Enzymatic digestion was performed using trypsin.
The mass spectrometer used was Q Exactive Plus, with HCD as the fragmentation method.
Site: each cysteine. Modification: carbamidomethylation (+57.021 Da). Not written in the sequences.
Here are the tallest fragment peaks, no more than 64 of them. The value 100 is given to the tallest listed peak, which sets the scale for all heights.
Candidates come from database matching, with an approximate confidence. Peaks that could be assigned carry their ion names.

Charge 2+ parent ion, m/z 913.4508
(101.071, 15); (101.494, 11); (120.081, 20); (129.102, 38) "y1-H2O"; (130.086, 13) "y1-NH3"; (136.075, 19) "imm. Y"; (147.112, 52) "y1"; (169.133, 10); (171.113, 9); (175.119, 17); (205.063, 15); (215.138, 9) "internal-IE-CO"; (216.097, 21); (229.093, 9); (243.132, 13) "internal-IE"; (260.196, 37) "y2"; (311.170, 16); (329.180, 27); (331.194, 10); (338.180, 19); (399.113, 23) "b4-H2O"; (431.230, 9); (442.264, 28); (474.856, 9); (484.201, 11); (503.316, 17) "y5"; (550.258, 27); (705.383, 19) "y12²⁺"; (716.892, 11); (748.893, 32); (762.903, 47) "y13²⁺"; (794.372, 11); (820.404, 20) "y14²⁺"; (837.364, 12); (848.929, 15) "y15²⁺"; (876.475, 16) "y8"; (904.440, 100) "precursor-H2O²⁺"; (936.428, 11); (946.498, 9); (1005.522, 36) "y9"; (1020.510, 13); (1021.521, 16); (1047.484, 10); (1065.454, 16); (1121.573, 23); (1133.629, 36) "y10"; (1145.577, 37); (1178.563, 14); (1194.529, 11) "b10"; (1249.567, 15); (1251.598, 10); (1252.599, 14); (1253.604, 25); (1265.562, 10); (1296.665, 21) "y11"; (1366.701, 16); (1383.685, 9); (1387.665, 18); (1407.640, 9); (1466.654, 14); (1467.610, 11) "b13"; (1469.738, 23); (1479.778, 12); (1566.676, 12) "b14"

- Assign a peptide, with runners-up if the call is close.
  - EGN[Deamidated]DLYKEMIESGVIK, confident, 99%

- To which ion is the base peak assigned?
  The peak at m/z 904.440 belongs to precursor-H2O²⁺, i.e. the whole peptide after loss of water.